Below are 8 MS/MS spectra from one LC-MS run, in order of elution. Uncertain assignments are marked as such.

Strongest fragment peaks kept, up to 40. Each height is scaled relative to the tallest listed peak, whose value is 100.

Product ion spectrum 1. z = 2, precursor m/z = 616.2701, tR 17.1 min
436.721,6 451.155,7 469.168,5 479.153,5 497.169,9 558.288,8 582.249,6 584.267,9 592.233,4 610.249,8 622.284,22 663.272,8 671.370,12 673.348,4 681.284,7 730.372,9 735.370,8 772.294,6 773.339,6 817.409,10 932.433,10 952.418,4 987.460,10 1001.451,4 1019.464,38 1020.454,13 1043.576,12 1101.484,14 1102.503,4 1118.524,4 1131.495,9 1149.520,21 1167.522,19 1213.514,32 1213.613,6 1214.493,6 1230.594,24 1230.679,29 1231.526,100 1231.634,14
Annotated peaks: 622.284 (y5), 735.370 (y6 +L), 436.721 (y7++ +H), 987.460 (y8 +D), 1102.503 (y9 +D), 497.169 (b4), 610.249 (b5 +L), 681.284 (b6 +A), 558.288 (y5-CH4SO), 671.370 (y6-CH4SO), 479.153 (b4-H2O), 592.233 (b5-H2O), 663.272 (b6-H2O), 469.168 (a4), 584.267 (parent-CH4SO++), 1231.526 (parent)
Best match: EDDHLAQM(+15.99)Q(+0.98)K (confidence 0.65); or EDDHLAQ(+0.98)M(+15.99)QK (confidence 0.30)
The peaks do not settle the modification site.

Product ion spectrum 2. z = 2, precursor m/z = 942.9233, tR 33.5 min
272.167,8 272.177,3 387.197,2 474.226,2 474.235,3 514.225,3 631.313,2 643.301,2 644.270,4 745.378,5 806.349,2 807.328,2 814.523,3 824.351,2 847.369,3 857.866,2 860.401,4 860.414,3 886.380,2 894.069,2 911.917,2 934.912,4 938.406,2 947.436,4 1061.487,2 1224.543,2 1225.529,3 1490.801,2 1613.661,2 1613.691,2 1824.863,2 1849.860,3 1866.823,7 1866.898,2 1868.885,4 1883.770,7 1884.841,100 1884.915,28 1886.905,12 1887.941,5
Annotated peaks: 272.167 (y2 +PR), 387.197 (y3 +D), 474.235 (y4 +S), 745.378 (y7 +GTL), 860.414 (y8 +N(+0.98)), 947.436 (y9 +S), 474.226 (y9++), 1061.487 (y10 +N), 1224.543 (y11 +Y), 857.866 (y16++), 886.380 (y17++ +G), 514.225 (b6), 824.351 (b8 +FY), 938.406 (b9 +N), 1613.661 (b16), 644.270 (b7-NH3), 806.349 (b8-H2O), 807.328 (b8-NH3), 1884.841 (parent)
Best match: LGGGN(+0.98)NFYNSN(+0.98)GTLSDPR (confidence 0.65); or LGGGNN(+0.98)FYNSN(+0.98)GTLSDPR (confidence 0.30)
The peaks do not settle the modification site.

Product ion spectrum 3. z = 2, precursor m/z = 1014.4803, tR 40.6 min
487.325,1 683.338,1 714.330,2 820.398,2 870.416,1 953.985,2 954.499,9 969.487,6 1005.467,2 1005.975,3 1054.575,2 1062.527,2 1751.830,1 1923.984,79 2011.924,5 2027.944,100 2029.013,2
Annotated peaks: 683.338 (y5), 820.398 (y6 +H), 1062.527 (y8 +LE), 1751.830 (y14), 1005.467 (parent-NH3++), 1005.975 (parent-NH3++ iso1)
Best match: QFMTSEQLLEHWQGHR with an M+1 precursor (confidence 0.80); or Q(+0.98)FMTSEQLLEHWQGHR (confidence 0.05)
A deamidated peptide is hard to tell from a heavier isotope of the unmodified one.

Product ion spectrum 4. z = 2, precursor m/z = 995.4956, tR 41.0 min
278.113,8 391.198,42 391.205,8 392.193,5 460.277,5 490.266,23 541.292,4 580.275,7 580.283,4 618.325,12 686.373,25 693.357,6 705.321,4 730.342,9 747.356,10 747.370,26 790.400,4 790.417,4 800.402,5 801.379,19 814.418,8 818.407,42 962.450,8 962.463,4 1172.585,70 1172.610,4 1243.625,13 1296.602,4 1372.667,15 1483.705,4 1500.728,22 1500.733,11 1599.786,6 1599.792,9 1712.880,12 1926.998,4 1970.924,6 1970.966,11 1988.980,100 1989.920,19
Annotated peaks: 460.277 (y4), 686.373 (y6 +PE), 962.450 (y8 +M(+15.99)E), 1172.585 (y10 +PI), 1243.625 (y11 +A), 1372.667 (y12 +E), 1500.728 (y13 +Q), 1599.792 (y14 +V), 800.402 (y14++), 1712.880 (y15 +I), 278.113 (b2 +NY), 391.198 (b3 +I), 490.266 (b4 +V), 618.325 (b5 +Q), 747.370 (b6 +E), 818.407 (b7 +A), 1483.705 (y13-NH3), 730.342 (b6-NH3), 801.379 (b7-NH3)
Best match: NYIVQEAPIM(+15.99)EPELQ(+0.98)AK (confidence 0.95)

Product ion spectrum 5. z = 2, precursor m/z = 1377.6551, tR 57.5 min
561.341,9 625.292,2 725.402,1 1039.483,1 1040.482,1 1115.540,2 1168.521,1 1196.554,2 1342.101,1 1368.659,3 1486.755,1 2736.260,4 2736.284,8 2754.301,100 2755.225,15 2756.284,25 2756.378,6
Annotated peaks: 561.341 (y5), 1115.540 (y9), 625.292 (b5), 1039.483 (b10), 1168.521 (b11 +E), 1368.659 (parent-NH3++), 1040.482 (b10 iso1)
Best match: LSYFNNGSGVEVLEENNYYPFGLK with an M+1 precursor (confidence 0.30); or LSYFNNGSGVEVLEENN(+0.98)YYPFGLK (confidence 0.05); or LSYFNNGSGVEVLEEN(+0.98)NYYPFGLK (confidence 0.05)

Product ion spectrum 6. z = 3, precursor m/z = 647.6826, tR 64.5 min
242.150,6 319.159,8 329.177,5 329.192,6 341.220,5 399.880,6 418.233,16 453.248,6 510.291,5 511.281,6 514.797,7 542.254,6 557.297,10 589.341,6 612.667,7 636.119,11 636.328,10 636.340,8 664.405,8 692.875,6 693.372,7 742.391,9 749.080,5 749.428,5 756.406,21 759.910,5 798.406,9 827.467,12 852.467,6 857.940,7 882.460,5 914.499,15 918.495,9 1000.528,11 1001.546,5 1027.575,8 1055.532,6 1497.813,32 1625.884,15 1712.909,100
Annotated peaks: 664.405 (y5), 827.467 (y6 +Y), 914.499 (y7 +S), 1027.575 (y8 +L), 636.328 (y10++ +DE), 692.875 (y11++ +I), 1497.813 (y12 +L), 749.428 (y12++), 1625.884 (y13 +Q), 1712.909 (y14 +S), 557.297 (b5), 759.910 (b13++), 242.150 (internal QL), 693.372 (y11++ iso1)
Best match: N(+0.98)ISQLIDELSYKLEFK (confidence 0.55); or NISQ(+0.98)LIDELSYKLEFK (confidence 0.25); or NISQLIDELSYKLEFK with an M+1 precursor (confidence 0.15)

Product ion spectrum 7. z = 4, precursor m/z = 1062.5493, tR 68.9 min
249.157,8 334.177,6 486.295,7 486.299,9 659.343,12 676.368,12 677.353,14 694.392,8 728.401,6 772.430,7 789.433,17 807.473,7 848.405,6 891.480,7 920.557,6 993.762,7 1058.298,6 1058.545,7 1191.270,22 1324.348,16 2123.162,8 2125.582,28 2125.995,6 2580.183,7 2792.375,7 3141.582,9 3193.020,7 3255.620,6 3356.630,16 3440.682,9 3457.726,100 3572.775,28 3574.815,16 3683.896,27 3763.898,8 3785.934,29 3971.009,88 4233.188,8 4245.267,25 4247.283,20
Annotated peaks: 486.295 (y4), 694.392 (y6 +AH), 807.473 (y7 +I), 920.557 (y8 +L), 728.401 (y13++), 3255.620 (y31), 3457.726 (y33 +TT), 3683.896 (y35 +LI), 3971.009 (y38 +GQ(+0.98)T), 1324.348 (y38+++), 334.177 (b3 +YIG), 677.353 (b6 +Q(+0.98)TL), 891.480 (b8 +IT), 2792.375 (b27), 3440.682 (b33), 659.343 (b6-H2O), 772.430 (b7-H2O), 249.157 (a2), 1058.298 (parent-NH3++++), 1058.545 (parent-NH3++++ iso1)
Best match: YIGQ(+0.98)TLITTDGNTLLGADDKAGC(+57.02)AEIVTAAEYLIAHPEIK (confidence 0.45); or YIGQTLITTDGNTLLGADDKAGC(+57.02)AEIVTAAEYLIAHPEIK with an M+1 precursor (confidence 0.40)
A deamidated peptide is hard to tell from a heavier isotope of the unmodified one.

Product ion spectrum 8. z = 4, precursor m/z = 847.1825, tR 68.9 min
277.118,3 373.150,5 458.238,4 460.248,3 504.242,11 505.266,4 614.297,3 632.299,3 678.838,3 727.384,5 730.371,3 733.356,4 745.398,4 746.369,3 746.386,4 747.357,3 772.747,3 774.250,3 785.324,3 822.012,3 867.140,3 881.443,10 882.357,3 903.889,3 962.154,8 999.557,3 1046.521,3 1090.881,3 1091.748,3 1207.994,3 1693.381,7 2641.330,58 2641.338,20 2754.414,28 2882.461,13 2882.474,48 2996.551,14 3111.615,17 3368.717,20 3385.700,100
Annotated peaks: 2641.338 (y24), 2754.414 (y25 +I), 2882.474 (y26 +Q), 277.118 (b2 +EF), 504.242 (b4 +NI), 632.299 (b5 +Q), 745.398 (b6 +I), 373.150 (b3-H2O), 614.297 (b5-H2O), 727.384 (b6-H2O), 3385.700 (parent)
Best match: EFNIQIPDDQ(+0.98)AEKITTVGHAIAYIEEVVNK (confidence 0.25); or EFNIQIPDDQAEKITTVGHAIAYIEEVVN(+0.98)K (confidence 0.20)
The peaks do not settle the modification site.

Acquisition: Sample: Chryseobacterium nematophagum. Sample conditions: material: culture supernatant (secreted proteins); genotype: wild type; time: overnight culture; extract: TCA precipitation. Enzymatic digestion was performed using trypsin. Acquisition instrument: timsTOF HT.